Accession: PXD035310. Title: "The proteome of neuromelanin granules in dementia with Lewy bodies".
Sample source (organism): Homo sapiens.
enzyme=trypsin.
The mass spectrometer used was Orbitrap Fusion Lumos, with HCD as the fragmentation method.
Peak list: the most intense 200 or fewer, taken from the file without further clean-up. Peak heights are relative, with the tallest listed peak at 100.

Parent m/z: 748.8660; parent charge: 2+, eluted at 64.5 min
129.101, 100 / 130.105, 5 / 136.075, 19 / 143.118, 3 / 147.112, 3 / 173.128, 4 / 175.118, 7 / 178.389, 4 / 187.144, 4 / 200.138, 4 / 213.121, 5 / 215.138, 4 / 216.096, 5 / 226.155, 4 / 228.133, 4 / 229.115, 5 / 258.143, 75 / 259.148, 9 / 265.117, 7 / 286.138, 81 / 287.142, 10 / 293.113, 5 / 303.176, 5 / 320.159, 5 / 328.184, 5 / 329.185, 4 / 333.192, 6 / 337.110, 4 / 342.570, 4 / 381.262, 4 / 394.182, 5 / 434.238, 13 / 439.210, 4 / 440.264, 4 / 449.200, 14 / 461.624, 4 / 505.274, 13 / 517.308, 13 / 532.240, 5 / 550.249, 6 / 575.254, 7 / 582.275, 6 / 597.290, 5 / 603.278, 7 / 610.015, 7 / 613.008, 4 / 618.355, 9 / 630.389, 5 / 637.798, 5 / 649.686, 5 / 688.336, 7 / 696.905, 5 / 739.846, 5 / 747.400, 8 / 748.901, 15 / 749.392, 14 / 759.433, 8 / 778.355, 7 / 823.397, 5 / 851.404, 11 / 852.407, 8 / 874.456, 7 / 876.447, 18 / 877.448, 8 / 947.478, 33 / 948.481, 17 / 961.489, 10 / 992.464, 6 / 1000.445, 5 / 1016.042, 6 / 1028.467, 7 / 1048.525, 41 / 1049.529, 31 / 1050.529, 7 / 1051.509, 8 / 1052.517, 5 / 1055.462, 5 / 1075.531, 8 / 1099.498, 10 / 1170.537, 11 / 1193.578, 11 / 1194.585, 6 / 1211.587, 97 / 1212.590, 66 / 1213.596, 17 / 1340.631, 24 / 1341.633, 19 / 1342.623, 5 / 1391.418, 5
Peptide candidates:
1. [Carbamidomethyl]-VEYTAEEIATWK	medium, 80%
2. none of these	very low, 20%
Matched peaks: 147.11 y1, 333.19 y2, 434.24 y3, 505.27 y4, 618.36 y5, 876.45 y7, 947.48 y8, 1048.53 y9, 1211.59 y10, 1340.63 y11, 286.14 b2, 449.20 b3, 550.25 b4, 1193.58 y10-H2O, 597.29 y10-H2O 2+, 532.24 b4-H2O, 603.28 b5-H2O, 129.10 a1, 258.14 a2, 265.12 YT internal, 293.11 EY internal, 136.08 imm. Y, 130.11 a1 isotope, 259.15 a2 isotope, 287.14 b2 isotope, 877.45 y7 isotope, 948.48 y8 isotope, 1049.53 y9 isotope, 1050.53 y9 2nd isotope, 1194.59 y10-H2O isotope, 1212.59 y10 isotope, 1213.60 y10 2nd isotope, 1341.63 y11 isotope